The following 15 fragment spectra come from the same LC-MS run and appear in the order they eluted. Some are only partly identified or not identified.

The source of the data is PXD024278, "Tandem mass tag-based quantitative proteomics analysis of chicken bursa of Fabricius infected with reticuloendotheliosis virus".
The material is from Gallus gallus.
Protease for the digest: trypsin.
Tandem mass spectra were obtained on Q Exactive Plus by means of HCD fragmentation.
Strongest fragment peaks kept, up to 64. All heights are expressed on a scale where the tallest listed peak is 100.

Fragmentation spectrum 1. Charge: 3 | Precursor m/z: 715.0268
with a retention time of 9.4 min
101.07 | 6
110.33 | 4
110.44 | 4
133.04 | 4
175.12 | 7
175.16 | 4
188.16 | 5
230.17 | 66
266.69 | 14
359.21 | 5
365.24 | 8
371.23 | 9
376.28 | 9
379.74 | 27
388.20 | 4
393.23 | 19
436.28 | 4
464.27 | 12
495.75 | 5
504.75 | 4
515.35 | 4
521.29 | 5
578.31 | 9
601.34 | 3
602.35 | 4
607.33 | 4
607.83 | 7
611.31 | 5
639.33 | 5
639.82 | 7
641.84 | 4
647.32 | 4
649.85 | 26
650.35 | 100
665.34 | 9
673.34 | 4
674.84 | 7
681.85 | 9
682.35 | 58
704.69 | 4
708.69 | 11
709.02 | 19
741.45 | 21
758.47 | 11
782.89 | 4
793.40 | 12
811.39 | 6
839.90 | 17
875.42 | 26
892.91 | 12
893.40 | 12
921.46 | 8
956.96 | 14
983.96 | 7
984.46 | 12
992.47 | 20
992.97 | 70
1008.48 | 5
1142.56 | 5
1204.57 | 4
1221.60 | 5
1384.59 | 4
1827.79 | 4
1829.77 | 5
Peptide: [TMT6plex]-YAGGSQQSC[Carbamidomethyl]SEPERK[TMT6plex] at M+1
Estimated probability: 0.99
Calculated monoisotopic mass: 2141.0577 Da
Cleavages seen: 11 of 14
Source protein: RNA-binding motif protein, X-linked 2 (RAB33A, A0A8V0YWW1)
Location: 229-243
Interpreted peaks:
101.07 immonium Q
133.04 immonium C(cam)
230.17 whole tag
266.69 y2^2
365.24 a1
371.23 y4-NH3^2
376.28 y1
379.74 y4^2
393.23 b1
436.28 a2
464.27 b2
515.35 y2-NH3
521.29 b3
578.31 b4
611.31 y8^2
665.34 b5
708.69 prec-H2O^3
709.02 prec-NH3^3
741.45 y4-NH3
758.47 y4
782.89 y11^2
793.40 b6
811.39 y12^2
839.90 y13^2
875.42 y14^2
921.46 b7
1008.48 b8
1204.57 y8-NH3
1221.60 y8
1384.59 b11

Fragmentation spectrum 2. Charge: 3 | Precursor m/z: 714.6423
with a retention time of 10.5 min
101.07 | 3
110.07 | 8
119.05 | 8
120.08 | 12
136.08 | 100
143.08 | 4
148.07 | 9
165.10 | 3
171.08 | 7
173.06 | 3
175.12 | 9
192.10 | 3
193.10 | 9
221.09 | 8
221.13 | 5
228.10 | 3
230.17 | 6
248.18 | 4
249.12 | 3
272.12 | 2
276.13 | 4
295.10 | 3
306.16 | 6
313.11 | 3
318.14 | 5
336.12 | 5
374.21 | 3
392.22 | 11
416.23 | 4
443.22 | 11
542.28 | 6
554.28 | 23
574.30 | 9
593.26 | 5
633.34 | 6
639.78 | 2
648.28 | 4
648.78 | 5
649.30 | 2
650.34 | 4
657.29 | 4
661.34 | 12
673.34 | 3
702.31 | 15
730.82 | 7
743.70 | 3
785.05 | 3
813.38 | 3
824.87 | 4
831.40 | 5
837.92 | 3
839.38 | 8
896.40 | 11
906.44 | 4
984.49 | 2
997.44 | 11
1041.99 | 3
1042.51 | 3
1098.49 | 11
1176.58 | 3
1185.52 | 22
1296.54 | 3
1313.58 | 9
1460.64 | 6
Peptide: YGDGTSTFQSTTGHC[Carbamidomethyl]VHMR
Estimated probability: 0.99
Calculated monoisotopic mass: 2140.9055 Da
Cleavages seen: 15 of 18
Interpreted peaks:
101.07 immonium Q
110.07 immonium H
120.08 immonium F
136.08 immonium Y
173.06 internal GD
175.12 y1
193.10 a2
221.09 b2
221.13 internal TF-CO
249.12 internal TF
276.13 internal FQ
306.16 y2
336.12 b3
443.22 y3
542.28 y4
593.26 y10^2
648.28 y11-H2O^2
648.78 y11-NH3^2
657.29 y11^2
702.31 y5
730.82 y12^2
824.87 y14^2
839.38 y6
896.40 y7
997.44 y8
1098.49 y9
1185.52 y10
1313.58 y11
1460.64 y12

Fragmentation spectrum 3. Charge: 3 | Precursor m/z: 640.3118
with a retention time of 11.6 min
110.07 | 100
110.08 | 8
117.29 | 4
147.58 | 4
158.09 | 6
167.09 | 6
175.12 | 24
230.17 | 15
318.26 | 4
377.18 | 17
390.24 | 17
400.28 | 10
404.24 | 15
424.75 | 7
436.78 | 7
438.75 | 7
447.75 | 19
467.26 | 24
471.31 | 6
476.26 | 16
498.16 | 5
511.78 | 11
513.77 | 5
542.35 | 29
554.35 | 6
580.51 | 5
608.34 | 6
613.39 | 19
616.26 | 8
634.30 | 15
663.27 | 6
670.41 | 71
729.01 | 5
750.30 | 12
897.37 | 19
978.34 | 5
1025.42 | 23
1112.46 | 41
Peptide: [TMT6plex]-VAAAAGHSGAFSGNDSN[Deamidated]R
Estimated probability: 0.95
Calculated monoisotopic mass: 1917.9132 Da
Cleavages seen: 13 of 17
Source protein: Family with sequence similarity 120 member C (FAM120C, A0A8V1AA09)
Location: 889-906
Interpreted peaks:
110.07 immonium H
158.09 y1-NH3
175.12 y1
230.17 whole tag
377.18 y3
400.28 b2
404.24 b7^2
438.75 b8-H2O^2
447.75 b8^2
467.26 b9-H2O^2
471.31 b3
476.26 b9^2
511.78 b10^2
542.35 b4
613.39 b5
616.26 y12-H2O^2
634.30 prec-H2O^3
663.27 y6
670.41 b6
750.30 y7
897.37 y8
1025.42 y10
1112.46 y11

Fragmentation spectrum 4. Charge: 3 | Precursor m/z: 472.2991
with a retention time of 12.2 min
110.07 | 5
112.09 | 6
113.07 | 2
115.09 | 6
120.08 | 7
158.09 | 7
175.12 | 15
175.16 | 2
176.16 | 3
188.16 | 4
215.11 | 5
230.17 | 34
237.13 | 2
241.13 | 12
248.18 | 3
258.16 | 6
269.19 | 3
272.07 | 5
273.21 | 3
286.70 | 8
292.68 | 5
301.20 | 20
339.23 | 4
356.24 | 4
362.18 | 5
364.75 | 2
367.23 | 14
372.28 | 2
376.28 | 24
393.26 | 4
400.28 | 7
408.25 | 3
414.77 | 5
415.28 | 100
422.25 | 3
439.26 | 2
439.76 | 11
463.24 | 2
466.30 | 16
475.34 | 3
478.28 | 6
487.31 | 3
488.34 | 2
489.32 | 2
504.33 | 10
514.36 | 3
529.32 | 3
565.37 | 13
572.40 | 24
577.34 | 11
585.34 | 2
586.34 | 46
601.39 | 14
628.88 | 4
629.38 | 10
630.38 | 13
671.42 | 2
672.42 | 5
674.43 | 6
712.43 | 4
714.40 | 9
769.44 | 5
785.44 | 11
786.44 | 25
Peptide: [TMT6plex]-AVAN[Deamidated]TRPVK[TMT6plex]
Estimated probability: 0.95
Calculated monoisotopic mass: 1413.8709 Da
Cleavages seen: 6 of 8
Source protein: Vinculin (VCL, P12003)
Location: 480-488
Interpreted peaks:
112.09 immonium R-NH3
230.17 whole tag
273.21 a1
286.70 y3^2
356.24 y4-NH3^2
364.75 y4^2
372.28 a2
376.28 y1
400.28 b2
415.28 y5^2
422.25 b6^2
466.30 prec-H2O^3
475.34 y2
572.40 y3
586.34 b4

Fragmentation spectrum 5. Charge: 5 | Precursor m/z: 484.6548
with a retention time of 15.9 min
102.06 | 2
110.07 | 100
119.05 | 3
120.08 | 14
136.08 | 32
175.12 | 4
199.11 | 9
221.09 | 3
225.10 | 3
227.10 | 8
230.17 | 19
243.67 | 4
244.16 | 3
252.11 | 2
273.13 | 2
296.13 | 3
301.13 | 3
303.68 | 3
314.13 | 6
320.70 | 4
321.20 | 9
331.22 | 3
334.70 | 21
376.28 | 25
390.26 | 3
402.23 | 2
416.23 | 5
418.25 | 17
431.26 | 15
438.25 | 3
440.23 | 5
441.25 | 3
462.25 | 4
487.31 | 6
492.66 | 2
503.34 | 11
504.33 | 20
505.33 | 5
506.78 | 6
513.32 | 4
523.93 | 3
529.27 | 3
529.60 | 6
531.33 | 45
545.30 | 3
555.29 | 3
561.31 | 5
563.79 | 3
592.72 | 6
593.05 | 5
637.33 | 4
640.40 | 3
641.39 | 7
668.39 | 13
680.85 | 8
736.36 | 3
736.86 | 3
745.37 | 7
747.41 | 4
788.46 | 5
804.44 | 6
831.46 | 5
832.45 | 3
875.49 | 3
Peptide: [TMT6plex]-TSLHYPESFNHSFHQK[TMT6plex] at M+2
Estimated probability: 0.99
Calculated monoisotopic mass: 2416.2330 Da
Cleavages seen: 14 of 15
Source protein: Trafficking protein particle complex subunit 8 (TRAPPC8, A0A8V0XGW0)
Location: 1350-1365
Interpreted peaks:
102.06 immonium E
110.07 immonium H
120.08 immonium F
136.08 immonium Y
199.11 internal PE-CO
225.10 internal HS
227.10 internal PE
230.17 whole tag
244.16 y2-NH3^2
252.11 internal NH
273.13 internal HY-CO
296.13 internal PES-H2O
301.13 internal HY
314.13 internal PES
321.20 y3^2
331.22 b1
334.70 b4^2
376.28 y1
390.26 a2
416.23 b5^2
418.25 b2
438.25 y5^2
487.31 y2-NH3
503.34 a3
504.33 y2
506.78 y6^2
513.32 b3-H2O
529.27 b7^2
529.60 y11^3
531.33 b3
555.29 y7-NH3^2
637.33 y8^2
640.40 a4
641.39 y3
668.39 b4
680.85 y9^2
736.36 y10-H2O^2
736.86 y10-NH3^2
745.37 y10^2
788.46 y4
831.46 b5
875.49 y5

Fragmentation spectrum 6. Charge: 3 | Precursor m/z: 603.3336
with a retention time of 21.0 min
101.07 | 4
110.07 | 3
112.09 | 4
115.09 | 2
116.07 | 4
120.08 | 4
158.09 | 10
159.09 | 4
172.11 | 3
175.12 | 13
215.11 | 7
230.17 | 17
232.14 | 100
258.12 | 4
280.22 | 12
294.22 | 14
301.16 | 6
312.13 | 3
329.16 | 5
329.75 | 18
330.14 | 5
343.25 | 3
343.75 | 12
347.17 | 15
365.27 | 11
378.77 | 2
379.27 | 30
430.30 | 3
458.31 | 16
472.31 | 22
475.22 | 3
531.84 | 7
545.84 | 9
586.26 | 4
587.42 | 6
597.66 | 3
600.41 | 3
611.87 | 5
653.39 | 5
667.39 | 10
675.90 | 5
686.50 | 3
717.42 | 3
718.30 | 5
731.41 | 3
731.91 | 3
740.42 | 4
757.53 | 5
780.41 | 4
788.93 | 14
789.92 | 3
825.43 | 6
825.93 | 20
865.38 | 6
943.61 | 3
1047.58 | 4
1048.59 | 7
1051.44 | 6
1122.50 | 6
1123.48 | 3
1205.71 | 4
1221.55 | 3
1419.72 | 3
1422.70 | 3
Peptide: [TMT6plex]-K[TMT6plex]VAWFDQQN[Deamidated]GR
Estimated probability: 0.99
Calculated monoisotopic mass: 1806.9783 Da
Cleavages seen: 10 of 10
Source protein: H1.10 linker histone (H1-10, A0A8V1A3E8)
Location: 84-94
Interpreted peaks:
101.07 immonium Q
112.09 immonium R-NH3
120.08 immonium F
158.09 y1-NH3
159.09 immonium W
175.12 y1
215.11 y2-NH3
230.17 whole tag
232.14 y2
294.22 b1^2
329.16 y3-H2O
330.14 y3-NH3
343.75 b2^2
347.17 y3
379.27 b3^2
472.31 b4^2
475.22 y4
545.84 b5^2
586.26 y5-NH3
587.42 b1
597.66 prec-NH3^3
667.39 b7^2
686.50 b2
718.30 y6
731.41 b8^2
731.91 b8^2 isotope
757.53 b3
780.41 b9-NH3^2
788.93 b9^2
865.38 y7
943.61 b4
1122.50 y9
1205.71 b6

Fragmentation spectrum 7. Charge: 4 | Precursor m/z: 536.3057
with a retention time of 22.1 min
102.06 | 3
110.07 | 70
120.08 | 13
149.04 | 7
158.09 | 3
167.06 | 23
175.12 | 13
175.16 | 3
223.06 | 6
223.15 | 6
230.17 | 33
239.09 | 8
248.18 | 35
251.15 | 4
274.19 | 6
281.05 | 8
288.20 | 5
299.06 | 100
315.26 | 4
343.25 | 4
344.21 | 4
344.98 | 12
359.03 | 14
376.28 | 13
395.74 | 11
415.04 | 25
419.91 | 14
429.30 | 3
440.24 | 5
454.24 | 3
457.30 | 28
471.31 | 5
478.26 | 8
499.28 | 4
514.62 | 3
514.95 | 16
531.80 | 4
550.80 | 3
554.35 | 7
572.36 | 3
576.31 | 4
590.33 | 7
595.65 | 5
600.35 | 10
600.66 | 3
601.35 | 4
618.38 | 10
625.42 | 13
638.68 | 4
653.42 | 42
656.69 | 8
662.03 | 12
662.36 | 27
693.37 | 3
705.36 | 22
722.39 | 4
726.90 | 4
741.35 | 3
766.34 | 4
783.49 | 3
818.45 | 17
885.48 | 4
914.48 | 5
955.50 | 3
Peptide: [TMT6plex]-IQEVGEPFK[TMT6plex]EEK[TMT6plex] plus a sodium ion in place of a proton (+21.982 Da), site not determined
Estimated probability: 0.40
Next best: other (0.60)
Interpreted peaks:
102.06 immonium E
120.08 immonium F
230.17 whole tag
315.26 a1
343.25 b1
376.28 y1
471.31 b2
514.95 y9^3
531.80 prec-H2O^4
572.36 a3
600.35 b3
600.66 y11^3
618.38 y6^2
722.39 y8^2

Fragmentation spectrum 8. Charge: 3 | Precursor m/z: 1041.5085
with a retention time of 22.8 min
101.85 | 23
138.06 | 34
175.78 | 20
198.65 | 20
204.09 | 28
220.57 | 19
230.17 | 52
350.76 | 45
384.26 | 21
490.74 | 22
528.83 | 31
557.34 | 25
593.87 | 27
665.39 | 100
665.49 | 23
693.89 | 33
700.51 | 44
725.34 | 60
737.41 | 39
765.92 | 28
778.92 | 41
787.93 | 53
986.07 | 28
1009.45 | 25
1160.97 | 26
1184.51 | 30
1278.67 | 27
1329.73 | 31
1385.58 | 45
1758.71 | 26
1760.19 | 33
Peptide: [TMT6plex]-LK[TMT6plex]PVC[Carbamidomethyl]GTDGSTYSNEC[Carbamidomethyl]GIC[Carbamidomethyl]LYNR
Estimated probability: 0.90
Calculated monoisotopic mass: 3121.5037 Da
Cleavages seen: 10 of 22
Source protein: Ovoinhibitor (SPINK5, P10184)
Location: 94-116
Interpreted peaks:
230.17 whole tag
350.76 b2^2
528.83 b5^2
557.34 b6^2
665.39 b8^2
693.89 b9^2
700.51 b2
725.34 y5
737.41 b10^2
778.92 b11-H2O^2
787.93 b11^2
1184.51 y9
1329.73 b8
1385.58 y11

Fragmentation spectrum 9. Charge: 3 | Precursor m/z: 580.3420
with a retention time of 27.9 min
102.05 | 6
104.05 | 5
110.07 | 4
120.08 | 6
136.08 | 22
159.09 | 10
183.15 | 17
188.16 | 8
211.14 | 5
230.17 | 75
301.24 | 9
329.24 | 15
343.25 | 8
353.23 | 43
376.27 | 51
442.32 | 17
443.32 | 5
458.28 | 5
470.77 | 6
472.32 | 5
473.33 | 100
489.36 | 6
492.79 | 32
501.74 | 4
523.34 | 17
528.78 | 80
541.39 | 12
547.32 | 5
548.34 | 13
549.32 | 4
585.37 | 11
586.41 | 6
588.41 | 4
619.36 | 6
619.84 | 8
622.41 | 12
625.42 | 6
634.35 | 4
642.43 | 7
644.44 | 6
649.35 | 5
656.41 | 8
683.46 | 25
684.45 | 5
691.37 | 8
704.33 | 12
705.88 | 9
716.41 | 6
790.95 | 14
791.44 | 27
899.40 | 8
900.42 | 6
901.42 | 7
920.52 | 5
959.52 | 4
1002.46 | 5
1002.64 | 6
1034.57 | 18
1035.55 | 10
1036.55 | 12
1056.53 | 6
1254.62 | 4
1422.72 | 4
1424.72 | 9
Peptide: [TMT6plex]-VLVTYGGDPIPK[TMT6plex] + a sodium ion in place of a proton (+21.982 Da) (site open)
Estimated probability: 0.90
Interpreted peaks:
136.08 immonium Y
230.17 whole tag
301.24 a1
329.24 b1
376.27 y1
442.32 b2
473.33 y2
541.39 b3
586.41 y3
642.43 b4
649.35 y10^2
683.46 y4
705.88 y11^2
1056.53 b8

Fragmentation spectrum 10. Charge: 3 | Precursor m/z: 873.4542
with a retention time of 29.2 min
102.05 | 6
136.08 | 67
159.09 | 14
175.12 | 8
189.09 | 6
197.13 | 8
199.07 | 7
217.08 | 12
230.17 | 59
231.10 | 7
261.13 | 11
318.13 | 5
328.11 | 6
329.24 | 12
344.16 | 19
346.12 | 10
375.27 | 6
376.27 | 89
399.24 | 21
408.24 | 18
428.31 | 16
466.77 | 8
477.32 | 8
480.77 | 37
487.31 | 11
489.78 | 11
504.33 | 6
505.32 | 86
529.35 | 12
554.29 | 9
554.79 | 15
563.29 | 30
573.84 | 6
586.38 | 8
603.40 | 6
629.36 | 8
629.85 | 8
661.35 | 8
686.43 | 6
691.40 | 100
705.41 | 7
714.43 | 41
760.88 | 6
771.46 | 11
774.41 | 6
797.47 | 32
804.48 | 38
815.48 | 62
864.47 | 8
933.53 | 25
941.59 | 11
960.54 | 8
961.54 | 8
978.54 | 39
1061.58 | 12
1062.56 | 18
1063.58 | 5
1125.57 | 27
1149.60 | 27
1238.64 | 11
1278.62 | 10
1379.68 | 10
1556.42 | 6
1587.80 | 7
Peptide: [TMT6plex]-VVTGQTYM[Oxidation]LTESEELWEK[TMT6plex] at M+1
Estimated probability: 0.99
Calculated monoisotopic mass: 2616.3399 Da
Cleavages seen: 16 of 17
Source protein: Major vault protein (MVP, Q5ZMI4)
Location: 399-416
Interpreted peaks:
102.05 immonium E
136.08 immonium Y
159.09 immonium W
189.09 internal ES-CO
199.07 internal ES-H2O
217.08 internal ES
230.17 whole tag
231.10 internal TE
261.13 internal M[Oxidation]L
318.13 internal TES
328.11 internal ESE-H2O
329.24 b1
346.12 internal ESE
376.27 y1
428.31 b2
487.31 y2-H2O
505.32 y2
529.35 b3
586.38 b4
691.40 y3
714.43 b5
797.47 b6-H2O
804.48 y4
815.48 b6
933.53 y5
960.54 b7-H2O
961.54 b7-H2O isotope
978.54 b7
1061.58 b8-CH4SO
1062.56 y6
1125.57 b8
1149.60 y7
1379.68 y9

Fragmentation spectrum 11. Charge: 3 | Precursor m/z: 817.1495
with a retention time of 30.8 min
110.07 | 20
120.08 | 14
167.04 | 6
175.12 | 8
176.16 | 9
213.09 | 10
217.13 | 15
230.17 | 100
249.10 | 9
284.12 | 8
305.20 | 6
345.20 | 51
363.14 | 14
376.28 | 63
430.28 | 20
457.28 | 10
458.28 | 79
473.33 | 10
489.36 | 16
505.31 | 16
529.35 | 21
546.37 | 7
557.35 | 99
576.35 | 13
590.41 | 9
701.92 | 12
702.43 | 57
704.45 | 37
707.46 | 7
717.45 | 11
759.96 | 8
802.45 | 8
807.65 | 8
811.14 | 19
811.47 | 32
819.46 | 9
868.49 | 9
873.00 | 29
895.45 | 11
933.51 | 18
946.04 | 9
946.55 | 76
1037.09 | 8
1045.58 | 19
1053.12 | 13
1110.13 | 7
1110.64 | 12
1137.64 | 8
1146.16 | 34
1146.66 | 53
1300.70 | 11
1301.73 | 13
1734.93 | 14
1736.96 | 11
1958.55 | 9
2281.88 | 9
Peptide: [TMT6plex]-DLVPYLDK[TMT6plex]LNDNTLK[TMT6plex] at M+1
Estimated probability: 0.99
Calculated monoisotopic mass: 2447.4244 Da
Cleavages seen: 10 of 14
Source protein: Activating signal cointegrator 1 complex subunit 3 (SNRNP200, A0A8V0Z655)
Location: 1596-1610
Interpreted peaks:
230.17 whole tag
345.20 b1
376.28 y1
430.28 a2
458.28 b2
489.36 y2
529.35 a3
557.35 b3
590.41 y3
701.92 b8^2
702.43 y8^2
704.45 y4
802.45 y5-NH3
811.14 prec-NH3^3
811.47 prec-NH3^3 isotope
873.00 b11^2
933.51 y6
946.55 y12^2
1037.09 b14^2
1045.58 b7

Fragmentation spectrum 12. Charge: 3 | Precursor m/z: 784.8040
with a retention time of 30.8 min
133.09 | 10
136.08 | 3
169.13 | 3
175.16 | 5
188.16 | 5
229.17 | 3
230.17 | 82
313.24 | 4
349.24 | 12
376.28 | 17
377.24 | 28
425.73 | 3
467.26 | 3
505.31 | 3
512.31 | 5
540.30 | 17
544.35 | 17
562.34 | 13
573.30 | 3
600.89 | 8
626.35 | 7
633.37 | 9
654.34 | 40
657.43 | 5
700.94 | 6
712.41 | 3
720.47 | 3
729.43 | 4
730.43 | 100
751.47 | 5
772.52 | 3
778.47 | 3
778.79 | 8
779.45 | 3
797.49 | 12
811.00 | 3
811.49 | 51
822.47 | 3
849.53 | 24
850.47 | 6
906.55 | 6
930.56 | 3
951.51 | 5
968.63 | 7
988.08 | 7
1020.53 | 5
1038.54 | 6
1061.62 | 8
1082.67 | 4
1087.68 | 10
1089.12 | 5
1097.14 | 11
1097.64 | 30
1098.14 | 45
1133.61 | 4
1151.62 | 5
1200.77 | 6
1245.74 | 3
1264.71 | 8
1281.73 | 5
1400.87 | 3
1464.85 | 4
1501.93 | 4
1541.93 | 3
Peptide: [TMT6plex]-FYNPVTSLLK[TMT6plex]PAGEK[TMT6plex] at M+1
Estimated probability: 0.99
Calculated monoisotopic mass: 2350.3869 Da
Cleavages seen: 13 of 14
Source protein: BMS1, ribosome biosis factor (BMS1, A0A8V0YGR9)
Location: 1133-1147
Interpreted peaks:
136.08 immonium Y
230.17 whole tag
349.24 a1
376.28 y1
377.24 b1
505.31 y2
512.31 a2
540.30 b2
544.35 y6^2
562.34 y3
600.89 y7^2
626.35 a3
633.37 y4
654.34 b3
657.43 y8^2
700.94 y9^2
712.41 y5-H2O
730.43 y5
751.47 y10^2
778.47 prec-H2O^3
778.79 prec-NH3^3
811.49 b10^2
849.53 y12^2
906.55 y13^2
951.51 b6
988.08 y14^2
1020.53 b7-H2O
1038.54 b7
1087.68 y6
1133.61 b8-H2O
1151.62 b8
1200.77 y7
1264.71 b9
1400.87 y9
1501.93 y10

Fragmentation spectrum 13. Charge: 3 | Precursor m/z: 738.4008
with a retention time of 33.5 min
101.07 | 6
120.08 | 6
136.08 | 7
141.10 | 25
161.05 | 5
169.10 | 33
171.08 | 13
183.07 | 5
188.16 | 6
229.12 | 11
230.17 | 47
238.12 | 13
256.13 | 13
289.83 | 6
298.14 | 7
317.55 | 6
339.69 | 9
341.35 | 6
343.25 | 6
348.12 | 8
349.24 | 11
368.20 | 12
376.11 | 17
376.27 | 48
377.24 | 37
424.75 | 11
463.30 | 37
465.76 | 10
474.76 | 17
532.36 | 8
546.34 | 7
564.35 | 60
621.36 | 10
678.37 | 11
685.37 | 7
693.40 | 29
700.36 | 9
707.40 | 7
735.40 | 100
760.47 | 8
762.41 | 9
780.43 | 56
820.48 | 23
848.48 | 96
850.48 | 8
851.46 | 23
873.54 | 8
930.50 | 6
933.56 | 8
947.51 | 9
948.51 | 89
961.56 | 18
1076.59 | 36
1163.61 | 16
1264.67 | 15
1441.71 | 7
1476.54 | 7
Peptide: [TMT6plex]-FPFGGLLDSTPASETSK[TMT6plex] at M+1
Estimated probability: 0.99
Calculated monoisotopic mass: 2211.1829 Da
Cleavages seen: 14 of 16
Interpreted peaks:
120.08 immonium F
141.10 internal PA-CO
169.10 internal PA
229.12 internal LD
230.17 whole tag
238.12 internal PAS-H2O
256.13 internal PAS
349.24 a1
376.27 y1
377.24 b1
463.30 y2
465.76 y7-H2O^2
474.76 y7^2
546.34 y3-H2O
564.35 y3
621.36 b3
678.37 b4
693.40 y4
707.40 a5
735.40 b5
762.41 y5-H2O
780.43 y5
848.48 b6
851.46 y6
930.50 y7-H2O
948.51 y7
961.56 b7
1076.59 b8
1264.67 b10

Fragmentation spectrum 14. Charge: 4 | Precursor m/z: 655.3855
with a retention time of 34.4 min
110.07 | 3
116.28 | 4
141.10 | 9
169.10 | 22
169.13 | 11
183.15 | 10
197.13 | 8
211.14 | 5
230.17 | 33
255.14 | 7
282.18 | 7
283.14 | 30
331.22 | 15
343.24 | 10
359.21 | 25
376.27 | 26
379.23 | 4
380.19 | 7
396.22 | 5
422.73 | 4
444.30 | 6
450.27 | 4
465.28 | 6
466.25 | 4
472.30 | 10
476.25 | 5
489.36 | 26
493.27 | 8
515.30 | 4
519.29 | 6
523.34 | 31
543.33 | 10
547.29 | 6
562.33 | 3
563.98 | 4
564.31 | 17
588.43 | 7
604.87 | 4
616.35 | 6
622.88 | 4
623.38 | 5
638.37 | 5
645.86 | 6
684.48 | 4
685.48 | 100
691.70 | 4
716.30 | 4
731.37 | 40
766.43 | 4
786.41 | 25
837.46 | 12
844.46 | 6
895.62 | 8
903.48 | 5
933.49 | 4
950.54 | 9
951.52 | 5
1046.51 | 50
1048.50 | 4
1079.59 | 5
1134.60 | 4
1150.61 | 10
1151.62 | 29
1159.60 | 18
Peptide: [TMT6plex]-TPSTDLSDIPALPANPIPVIK[TMT6plex] at M+1
Estimated probability: 0.98
Calculated monoisotopic mass: 2616.5144 Da
Cleavages seen: 12 of 20
Source protein: polynucleotide adenylyltransferase (O73841)
Location: 592-612
Interpreted peaks:
141.10 internal PA-CO
169.10 internal PA
169.13 internal PV-CO
183.15 internal IP-CO
197.13 internal PV
211.14 internal IP
230.17 whole tag
282.18 internal IPA
283.14 internal PAN
331.22 b1
343.24 y4^2
376.27 y1
379.23 internal PALP
380.19 internal PANP
396.22 internal LPAN
450.27 internal PALPA
489.36 y2
493.27 internal PANPI
515.30 b3
564.31 internal PALPAN
588.43 y3
616.35 b4
685.48 y4
731.37 b5
844.46 b6
895.62 y6
1046.51 b8
1159.60 b9

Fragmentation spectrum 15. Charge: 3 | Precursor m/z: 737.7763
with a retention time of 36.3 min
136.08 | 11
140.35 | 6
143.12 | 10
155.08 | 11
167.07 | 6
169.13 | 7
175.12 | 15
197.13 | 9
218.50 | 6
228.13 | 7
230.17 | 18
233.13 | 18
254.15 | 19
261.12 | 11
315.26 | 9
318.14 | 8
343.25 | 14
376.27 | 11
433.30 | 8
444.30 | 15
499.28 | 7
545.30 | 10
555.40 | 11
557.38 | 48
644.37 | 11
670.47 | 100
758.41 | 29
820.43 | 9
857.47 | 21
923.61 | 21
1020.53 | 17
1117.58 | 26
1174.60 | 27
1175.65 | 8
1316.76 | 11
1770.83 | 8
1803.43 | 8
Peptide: [TMT6plex]-ITLIPVGIGPYVNVEQIR at M+1
Estimated probability: 0.99
Calculated monoisotopic mass: 2209.3037 Da
Cleavages seen: 13 of 17
Source protein: von Willebrand factor (VWF, F5XVB5)
Location: 1396-1413
Interpreted peaks:
136.08 immonium Y
155.08 internal GP
169.13 internal PV-CO
175.12 y1
197.13 internal PV
230.17 whole tag
233.13 internal PY-CO
254.15 internal PVG
261.12 internal PY
315.26 a1
318.14 internal GPY
343.25 b1
444.30 b2
545.30 y4
557.38 b3
644.37 y5
670.47 b4
758.41 y6
857.47 y7
923.61 b7
1020.53 y8
1117.58 y9
1174.60 y10